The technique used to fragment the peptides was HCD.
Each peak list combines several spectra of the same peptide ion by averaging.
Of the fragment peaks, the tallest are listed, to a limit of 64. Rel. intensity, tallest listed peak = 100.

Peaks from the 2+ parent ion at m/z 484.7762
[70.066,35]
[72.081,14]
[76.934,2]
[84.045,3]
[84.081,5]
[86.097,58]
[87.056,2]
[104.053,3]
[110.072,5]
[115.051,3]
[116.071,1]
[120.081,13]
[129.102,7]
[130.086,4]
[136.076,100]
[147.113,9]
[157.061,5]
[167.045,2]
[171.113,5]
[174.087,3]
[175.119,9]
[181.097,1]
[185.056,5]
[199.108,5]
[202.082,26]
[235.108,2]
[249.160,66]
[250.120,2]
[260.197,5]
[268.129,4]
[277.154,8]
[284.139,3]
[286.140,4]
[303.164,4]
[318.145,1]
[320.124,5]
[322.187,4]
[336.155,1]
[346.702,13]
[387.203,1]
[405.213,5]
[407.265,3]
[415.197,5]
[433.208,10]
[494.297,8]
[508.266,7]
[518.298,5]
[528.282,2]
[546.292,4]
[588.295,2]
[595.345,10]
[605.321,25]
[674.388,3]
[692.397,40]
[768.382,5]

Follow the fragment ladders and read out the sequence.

For the precursor at m/z 484.7762 in charge state 2+, the neutral mass is 967.538 Da.

y series, reading in from the C-terminus, initial value water plus a proton (19.018):
y1 147.113: +128.095 = K
y2 260.197: +113.084 = L/I
y3 407.265: +147.068 = F
y4 494.297: +87.032 = S
y5 595.345: +101.048 = T
y6 692.397: +97.052 = P
From the final y ion to the whole peptide (MH+): 276.15 = a gap that fits L/I + Y (order open)

Combined: [276.15]PTSFLK. These steps give only the mass of each gap. L = Leu or Ile.

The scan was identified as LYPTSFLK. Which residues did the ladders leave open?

LY weighs 276.147, for the gap of 276.15.
Peptide mass: 967.538 Da (calculated).

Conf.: 0.99
Fragment matches: 147.113 y1 +K, 260.197 y2 +L, 407.265 y3 +F, 494.297 y4 +S, 595.345 y5 +T, 692.397 y6 +P, 346.702 y6++, 277.154 b2 +LY, 129.102 y1-H2O, 130.086 y1-NH3, 674.388 y6-H2O, 249.160 a2, 171.113 PT-CO internal, 181.097 PT-H2O internal, 199.108 PT internal, 235.108 SF internal, 268.129 PTS-H2O internal, 286.140 PTS internal, 318.145 TSF-H2O internal, 336.155 TSF internal, 433.208 PTSF internal, 546.292 PTSFL internal, 70.066 immonium P, 84.081 immonium K-NH3, 86.097 immonium L/I, 120.081 immonium F, 136.076 immonium Y